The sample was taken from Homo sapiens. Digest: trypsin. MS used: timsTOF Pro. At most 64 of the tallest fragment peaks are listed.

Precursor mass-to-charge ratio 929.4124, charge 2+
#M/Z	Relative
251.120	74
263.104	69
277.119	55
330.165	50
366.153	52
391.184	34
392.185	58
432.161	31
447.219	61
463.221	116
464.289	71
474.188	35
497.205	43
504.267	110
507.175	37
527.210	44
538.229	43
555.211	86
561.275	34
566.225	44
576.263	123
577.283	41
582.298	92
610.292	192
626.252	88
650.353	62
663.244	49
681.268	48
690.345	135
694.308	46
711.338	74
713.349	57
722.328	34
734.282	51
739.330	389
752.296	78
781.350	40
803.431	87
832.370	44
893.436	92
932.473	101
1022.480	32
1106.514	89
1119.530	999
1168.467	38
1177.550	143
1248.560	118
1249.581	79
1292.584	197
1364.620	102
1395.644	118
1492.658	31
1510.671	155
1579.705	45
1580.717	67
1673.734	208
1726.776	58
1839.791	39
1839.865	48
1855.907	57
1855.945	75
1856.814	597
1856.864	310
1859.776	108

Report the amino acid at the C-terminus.
K, that is, lysine.

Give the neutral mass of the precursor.
1856.810 Da, the result of (m/z minus 1.00728) times 2.

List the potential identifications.
* MFSEADAC[+71.0371]ELWIDEK (almost certain, 99%)

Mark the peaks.
y10 (1292.584), y9 (1177.550), y5 (690.345), y4 (504.267), y7 (932.473), y8 (1106.514), y6 (803.431), b7 (752.296), a2 (251.120), y13 M+1 (1580.717), y14 (1726.776), b3 (366.153), b7-H2O (734.282), b6-H2O (663.244), b6 (681.268), y13 (1579.705), b5 (566.225), y13-H2O^2+ (781.350), b10 (1168.467), y3 (391.184), y12 (1492.658)

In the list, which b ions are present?
b3, b5, b6, b7 and b10.